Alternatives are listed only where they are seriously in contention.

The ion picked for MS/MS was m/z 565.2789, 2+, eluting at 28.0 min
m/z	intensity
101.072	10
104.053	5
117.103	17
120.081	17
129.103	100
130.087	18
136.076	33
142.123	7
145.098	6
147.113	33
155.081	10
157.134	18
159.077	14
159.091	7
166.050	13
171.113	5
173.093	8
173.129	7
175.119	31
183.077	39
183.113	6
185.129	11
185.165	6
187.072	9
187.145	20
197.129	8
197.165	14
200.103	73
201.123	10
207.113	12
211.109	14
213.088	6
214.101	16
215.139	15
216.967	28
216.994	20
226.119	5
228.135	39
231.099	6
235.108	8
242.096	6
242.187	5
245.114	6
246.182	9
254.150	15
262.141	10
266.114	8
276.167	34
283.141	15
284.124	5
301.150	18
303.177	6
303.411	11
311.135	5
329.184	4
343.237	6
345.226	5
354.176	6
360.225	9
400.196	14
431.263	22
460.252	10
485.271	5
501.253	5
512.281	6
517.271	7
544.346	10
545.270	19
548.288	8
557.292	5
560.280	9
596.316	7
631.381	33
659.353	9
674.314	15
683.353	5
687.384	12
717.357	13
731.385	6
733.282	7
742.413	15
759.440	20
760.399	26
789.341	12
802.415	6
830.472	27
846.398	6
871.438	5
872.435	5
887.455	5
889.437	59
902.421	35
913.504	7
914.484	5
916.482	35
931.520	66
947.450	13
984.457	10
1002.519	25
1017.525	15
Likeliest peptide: VQIDEPGDTR (high)
PTMs: none; Molecular formula: C46H76N14O19; Calculated monoisotopic mass: 1128.5411 Da; Precursor mass error: +1.9 ppm; Matched intensity: 14%; Cleavages seen: 6 of 9; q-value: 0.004; Precursor neutral mass: 1128.543 Da; Stretches of unproven order: V1-Q2, P6-D8
Fragment ions:
  175.119 y1
  276.167 y2
  545.270 y5
  674.314 y6
  789.341 y7
  902.421 y8
  228.135 b2
  211.109 b2-NH3
  101.072 immonium Q

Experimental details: The digesting enzyme was trypsin. MS2 fragmentation method: HCD.